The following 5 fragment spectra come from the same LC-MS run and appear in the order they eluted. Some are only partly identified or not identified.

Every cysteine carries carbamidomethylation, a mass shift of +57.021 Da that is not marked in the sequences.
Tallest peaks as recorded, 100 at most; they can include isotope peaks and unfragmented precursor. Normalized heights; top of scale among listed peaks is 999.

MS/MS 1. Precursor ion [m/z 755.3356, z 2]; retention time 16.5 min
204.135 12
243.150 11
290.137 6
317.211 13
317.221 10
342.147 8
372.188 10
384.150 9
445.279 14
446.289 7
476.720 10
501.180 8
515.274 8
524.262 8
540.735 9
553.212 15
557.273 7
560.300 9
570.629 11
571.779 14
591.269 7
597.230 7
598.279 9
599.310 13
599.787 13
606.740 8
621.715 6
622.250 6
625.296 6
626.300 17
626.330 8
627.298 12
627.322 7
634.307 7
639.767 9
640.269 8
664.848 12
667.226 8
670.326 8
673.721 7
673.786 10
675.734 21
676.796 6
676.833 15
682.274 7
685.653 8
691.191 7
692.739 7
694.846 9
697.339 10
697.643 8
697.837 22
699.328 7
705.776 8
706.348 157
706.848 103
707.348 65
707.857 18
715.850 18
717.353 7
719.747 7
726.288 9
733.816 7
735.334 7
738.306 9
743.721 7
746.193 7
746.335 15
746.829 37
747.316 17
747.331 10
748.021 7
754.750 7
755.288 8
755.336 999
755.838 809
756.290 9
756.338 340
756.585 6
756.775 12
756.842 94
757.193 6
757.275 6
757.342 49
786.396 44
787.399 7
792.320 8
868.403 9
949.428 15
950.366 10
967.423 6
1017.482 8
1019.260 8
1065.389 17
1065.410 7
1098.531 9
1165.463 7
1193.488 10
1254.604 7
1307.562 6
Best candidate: TGGNARS[Phospho]PEDQLGK
Certainty: 0.98
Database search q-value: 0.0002 | Species: Homo sapiens | Termini: one end was not made by the enzyme
Fragment ions: {"204.135": "y2", "317.221": "y3", "384.150": "b5-NH3", "445.279": "y4", "557.273": "b6", "560.300": "y5", "597.230": "b11++", "626.300": "b7-H3PO4", "627.298": "b7-H3PO4 isotope", "627.322": "y12-H3PO4++", "682.274": "b13++", "706.348": "parent-H3PO4++", "706.848": "parent-H3PO4++ isotope", "707.348": "parent-H3PO4++ 2nd isotope", "746.335": "parent-H2O++", "746.829": "parent-NH3++", "747.331": "parent-NH3++ isotope", "755.336": "parent++", "755.838": "parent++ isotope", "756.338": "parent++ 2nd isotope", "756.842": "parent++ 3rd isotope", "786.396": "y7", "787.399": "y7 isotope", "950.366": "b9", "967.423": "b10-H3PO4", "1065.410": "b10"}

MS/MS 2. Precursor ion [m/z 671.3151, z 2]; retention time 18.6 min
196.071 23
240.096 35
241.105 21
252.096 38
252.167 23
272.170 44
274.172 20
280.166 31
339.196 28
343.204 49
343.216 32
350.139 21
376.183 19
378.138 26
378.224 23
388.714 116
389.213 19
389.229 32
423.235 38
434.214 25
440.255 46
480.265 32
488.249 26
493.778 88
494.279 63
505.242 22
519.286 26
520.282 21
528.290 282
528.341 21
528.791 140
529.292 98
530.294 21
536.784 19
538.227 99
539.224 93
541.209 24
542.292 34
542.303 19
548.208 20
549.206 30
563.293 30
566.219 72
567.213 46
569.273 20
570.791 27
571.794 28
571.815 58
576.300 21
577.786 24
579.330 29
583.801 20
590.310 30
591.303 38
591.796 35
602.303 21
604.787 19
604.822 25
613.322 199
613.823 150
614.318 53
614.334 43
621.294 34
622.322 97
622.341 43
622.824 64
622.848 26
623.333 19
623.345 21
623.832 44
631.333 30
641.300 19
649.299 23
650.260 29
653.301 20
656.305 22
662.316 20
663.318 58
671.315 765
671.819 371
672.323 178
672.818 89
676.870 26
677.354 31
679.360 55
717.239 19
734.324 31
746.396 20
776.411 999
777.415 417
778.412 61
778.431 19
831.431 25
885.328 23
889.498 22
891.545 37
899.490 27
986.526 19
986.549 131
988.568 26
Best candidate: TSS[Phospho]PIPAQHAPR
Certainty: 0.95
Species: Homo sapiens
Fragment ions: {"272.170": "y2", "343.204": "y3", "378.138": "internal S[Phospho]PI", "388.714": "y7++", "389.213": "y7++ isotope", "434.214": "internal PAQH", "480.265": "y4", "493.778": "y9++", "494.279": "y9++ isotope", "528.290": "y10-H3PO4++", "528.791": "y10-H3PO4++ isotope", "529.292": "y10-H3PO4++ 2nd isotope", "538.227": "a5", "548.208": "b5-H2O", "566.219": "b5", "602.303": "internal PAQHAP", "622.322": "parent-H3PO4++", "622.824": "parent-H3PO4++ isotope", "662.316": "parent-H2O++", "671.315": "parent++", "671.819": "parent++ isotope", "672.323": "parent++ 2nd isotope", "679.360": "y6", "776.411": "y7", "777.415": "y7 isotope", "778.412": "y7 2nd isotope", "889.498": "y8", "986.549": "y9"}

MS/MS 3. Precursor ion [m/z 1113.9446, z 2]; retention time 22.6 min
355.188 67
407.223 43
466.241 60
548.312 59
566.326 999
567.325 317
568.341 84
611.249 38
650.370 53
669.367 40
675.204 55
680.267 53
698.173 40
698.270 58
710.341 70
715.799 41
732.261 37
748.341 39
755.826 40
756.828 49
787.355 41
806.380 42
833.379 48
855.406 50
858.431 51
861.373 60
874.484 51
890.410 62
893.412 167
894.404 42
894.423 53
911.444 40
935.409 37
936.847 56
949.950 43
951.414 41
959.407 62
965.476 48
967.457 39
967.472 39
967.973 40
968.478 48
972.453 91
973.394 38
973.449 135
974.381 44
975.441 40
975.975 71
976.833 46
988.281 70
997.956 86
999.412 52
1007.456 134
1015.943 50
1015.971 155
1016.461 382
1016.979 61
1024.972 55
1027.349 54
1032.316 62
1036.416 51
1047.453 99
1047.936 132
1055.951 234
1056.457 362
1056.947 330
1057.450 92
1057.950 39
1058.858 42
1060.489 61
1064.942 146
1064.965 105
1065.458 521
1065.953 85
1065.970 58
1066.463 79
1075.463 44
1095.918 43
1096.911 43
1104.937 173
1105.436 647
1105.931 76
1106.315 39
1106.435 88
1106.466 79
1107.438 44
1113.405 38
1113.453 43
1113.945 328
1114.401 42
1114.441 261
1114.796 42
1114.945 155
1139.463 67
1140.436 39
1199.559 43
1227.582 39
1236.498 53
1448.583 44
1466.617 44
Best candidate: ETPRPEGGS[Phospho]PS[Phospho]PAGT[Phospho]PPQPK
Certainty: 0.75
Not ruled out: another sequence or form, probability 0.25
Fragment ions: {"466.241": "b4-H2O", "566.326": "y5", "567.325": "y5 isotope", "710.341": "b6", "732.261": "b14-NH3++", "806.380": "b8-H2O", "874.484": "y9-H3PO4", "893.412": "b9-H3PO4", "894.423": "b9-H3PO4 isotope", "972.453": "y9", "1064.965": "parent-H3PO4++", "1104.937": "parent-H2O++", "1105.436": "parent-NH3++", "1105.931": "parent-NH3++ isotope", "1106.435": "parent-NH3++ 2nd isotope", "1113.945": "parent++", "1114.441": "parent++ isotope", "1114.945": "parent++ 2nd isotope", "1139.463": "y10", "1236.498": "y11"}

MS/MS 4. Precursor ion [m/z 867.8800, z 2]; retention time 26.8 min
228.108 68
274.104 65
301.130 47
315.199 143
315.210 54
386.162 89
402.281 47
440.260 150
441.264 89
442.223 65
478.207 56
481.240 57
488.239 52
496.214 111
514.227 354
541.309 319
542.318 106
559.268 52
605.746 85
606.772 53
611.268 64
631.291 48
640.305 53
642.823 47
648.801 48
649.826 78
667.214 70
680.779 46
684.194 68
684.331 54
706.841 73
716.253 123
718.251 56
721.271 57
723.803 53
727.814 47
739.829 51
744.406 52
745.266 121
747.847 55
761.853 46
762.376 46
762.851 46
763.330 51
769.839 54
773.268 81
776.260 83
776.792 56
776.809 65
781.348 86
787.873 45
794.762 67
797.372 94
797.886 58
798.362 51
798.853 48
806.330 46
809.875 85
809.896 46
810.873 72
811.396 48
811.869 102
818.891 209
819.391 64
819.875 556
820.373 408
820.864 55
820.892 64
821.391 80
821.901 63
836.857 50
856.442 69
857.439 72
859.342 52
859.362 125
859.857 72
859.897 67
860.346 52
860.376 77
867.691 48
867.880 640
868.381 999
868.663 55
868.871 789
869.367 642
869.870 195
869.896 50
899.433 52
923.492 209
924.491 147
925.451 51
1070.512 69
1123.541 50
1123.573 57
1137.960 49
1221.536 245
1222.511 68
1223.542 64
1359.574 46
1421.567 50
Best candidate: PSNSQPTS[Phospho]PSLEDPAK
Certainty: 0.70
Not ruled out: another sequence or form, probability 0.30
Fragment ions: {"315.199": "y3", "386.162": "b4", "496.214": "b5-H2O", "514.227": "b5", "559.268": "y5", "611.268": "b6", "781.348": "b8-H3PO4", "818.891": "parent-H3PO4++", "819.391": "parent-H3PO4++ isotope", "856.442": "y8", "857.439": "y8 isotope", "859.362": "parent-NH3++", "859.857": "parent-NH3++ isotope", "867.880": "parent++", "868.381": "parent++ isotope", "925.451": "y9-H3PO4", "1123.573": "y11-H3PO4", "1221.536": "y11"}

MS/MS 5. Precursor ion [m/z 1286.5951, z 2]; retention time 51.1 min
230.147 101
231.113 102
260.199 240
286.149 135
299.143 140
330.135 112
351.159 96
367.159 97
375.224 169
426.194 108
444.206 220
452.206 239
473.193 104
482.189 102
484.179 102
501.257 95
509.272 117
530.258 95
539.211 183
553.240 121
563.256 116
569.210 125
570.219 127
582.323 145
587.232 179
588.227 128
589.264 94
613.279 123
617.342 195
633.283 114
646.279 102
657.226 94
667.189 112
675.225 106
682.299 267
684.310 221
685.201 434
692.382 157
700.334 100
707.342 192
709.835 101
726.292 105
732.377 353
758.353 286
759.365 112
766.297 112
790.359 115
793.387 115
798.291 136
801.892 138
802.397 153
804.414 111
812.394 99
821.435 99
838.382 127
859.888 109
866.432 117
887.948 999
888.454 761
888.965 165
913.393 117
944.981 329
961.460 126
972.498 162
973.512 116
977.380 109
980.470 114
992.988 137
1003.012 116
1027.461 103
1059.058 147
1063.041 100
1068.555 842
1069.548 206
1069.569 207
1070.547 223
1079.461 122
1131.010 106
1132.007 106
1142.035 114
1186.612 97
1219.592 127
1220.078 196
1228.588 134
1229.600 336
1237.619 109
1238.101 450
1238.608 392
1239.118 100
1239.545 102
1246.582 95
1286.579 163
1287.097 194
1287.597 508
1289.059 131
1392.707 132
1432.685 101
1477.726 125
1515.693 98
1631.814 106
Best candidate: S[Phospho]DSSLDLPTVSGQHPPAADIEDLK
Certainty: 0.80
Not ruled out: SDSS[Phospho]LDLPTVSGQHPPAADIEDLK, probability 0.05; another sequence or form, probability 0.15
The doubt is over which residue is modified.
Species: Homo sapiens
Fragment ions, taking the likeliest candidate: {"260.199": "y2", "375.224": "y3", "587.232": "b6-H3PO4", "617.342": "y5", "667.189": "b6-H2O", "685.201": "b6", "732.377": "y6", "798.291": "b7", "887.948": "y17++", "888.454": "y17++ isotope", "992.988": "y19-H2O++", "1068.555": "y10", "1237.619": "parent-H3PO4++", "1477.726": "y14"}

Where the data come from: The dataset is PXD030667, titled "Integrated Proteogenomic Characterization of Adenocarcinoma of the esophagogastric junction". Sample organism: Homo sapiens. The proteins underwent trypsin digestion. Source instrument: autoflex.